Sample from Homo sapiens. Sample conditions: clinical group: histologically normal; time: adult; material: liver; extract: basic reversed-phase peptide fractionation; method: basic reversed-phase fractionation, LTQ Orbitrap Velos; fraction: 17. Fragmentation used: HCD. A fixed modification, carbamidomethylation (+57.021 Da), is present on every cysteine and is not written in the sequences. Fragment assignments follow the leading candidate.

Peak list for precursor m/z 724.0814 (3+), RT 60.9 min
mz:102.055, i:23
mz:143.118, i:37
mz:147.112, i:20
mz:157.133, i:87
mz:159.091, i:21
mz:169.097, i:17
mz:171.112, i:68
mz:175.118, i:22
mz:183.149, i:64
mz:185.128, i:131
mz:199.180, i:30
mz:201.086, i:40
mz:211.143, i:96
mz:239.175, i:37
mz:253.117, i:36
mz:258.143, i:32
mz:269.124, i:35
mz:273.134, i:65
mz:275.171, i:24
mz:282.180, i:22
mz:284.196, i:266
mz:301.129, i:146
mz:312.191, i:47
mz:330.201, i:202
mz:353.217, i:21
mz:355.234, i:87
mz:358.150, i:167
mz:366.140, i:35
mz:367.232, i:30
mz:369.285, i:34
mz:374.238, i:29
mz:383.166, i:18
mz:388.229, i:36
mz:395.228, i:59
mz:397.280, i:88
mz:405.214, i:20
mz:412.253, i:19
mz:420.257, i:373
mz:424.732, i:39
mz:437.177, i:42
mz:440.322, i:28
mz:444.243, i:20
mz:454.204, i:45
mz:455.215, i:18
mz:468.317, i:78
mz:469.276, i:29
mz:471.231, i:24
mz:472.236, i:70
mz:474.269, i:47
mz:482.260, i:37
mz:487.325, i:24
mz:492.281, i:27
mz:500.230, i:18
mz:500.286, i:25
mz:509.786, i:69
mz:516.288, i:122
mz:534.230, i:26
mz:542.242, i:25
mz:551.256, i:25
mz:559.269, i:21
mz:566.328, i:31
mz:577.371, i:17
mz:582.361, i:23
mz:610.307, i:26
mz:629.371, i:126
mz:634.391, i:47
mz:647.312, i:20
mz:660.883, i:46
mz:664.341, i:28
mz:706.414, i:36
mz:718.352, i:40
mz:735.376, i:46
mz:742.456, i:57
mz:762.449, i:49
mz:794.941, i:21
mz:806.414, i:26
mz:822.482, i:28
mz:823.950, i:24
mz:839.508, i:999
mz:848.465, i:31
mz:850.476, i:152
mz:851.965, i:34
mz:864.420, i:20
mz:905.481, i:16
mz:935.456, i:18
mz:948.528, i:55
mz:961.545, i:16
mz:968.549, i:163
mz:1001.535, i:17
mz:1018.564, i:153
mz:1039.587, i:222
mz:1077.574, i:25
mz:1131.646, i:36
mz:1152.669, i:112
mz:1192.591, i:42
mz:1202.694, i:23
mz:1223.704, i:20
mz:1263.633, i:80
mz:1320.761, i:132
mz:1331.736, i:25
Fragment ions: 175.12 -> y1, 388.23 -> y3, 516.29 -> y4, 629.37 -> y5, 742.46 -> y6, 839.51 -> y7, 420.26 -> y7 2+, 968.55 -> y8, 1039.59 -> y9, 1152.67 -> y10, 1223.70 -> y11, 1320.76 -> y12, 660.88 -> y12 2+, 794.94 -> y15 2+, 851.97 -> y17 2+, 171.11 -> b2, 284.20 -> b3, 397.28 -> b4, 468.32 -> b5, 582.36 -> b7, 850.48 -> b10, 1018.56 -> b12, 1131.65 -> b13, 1202.69 -> b14, 1331.74 -> b15, 822.48 -> y7-NH3, 1001.54 -> b12-NH3, 143.12 -> a2, 369.29 -> a4, 440.32 -> a5, 157.13 -> int(IA-CO), 169.10 -> int(PA), 183.15 -> int(PL-CO), 185.13 -> int(IA), 201.09 -> int(AE), 211.14 -> int(PL), 269.12 -> int(PGN), 282.18 -> int(PAL), 353.22 -> int(PALA), 355.23 -> int(LIQ), 469.28 -> int(LIQN), 482.26 -> int(PALAE), 566.33 -> int(PLIQN), 102.06 -> imm(E)
Match: GILIAGGPGNPALAEPLIQNVR
ID confidence: firm, 99%
Mods: none
Molecular formula: C97H164N28O28
Monoisotopic mass: 2169.2270 Da
Mass error: -2.1 ppm
Intensity explained: 65%
Bonds covered: 16 of 21
Species: Homo sapiens
Observed mass: 2169.222 Da
Stretches of unproven order: G1-I2, P8-N10, N20-V21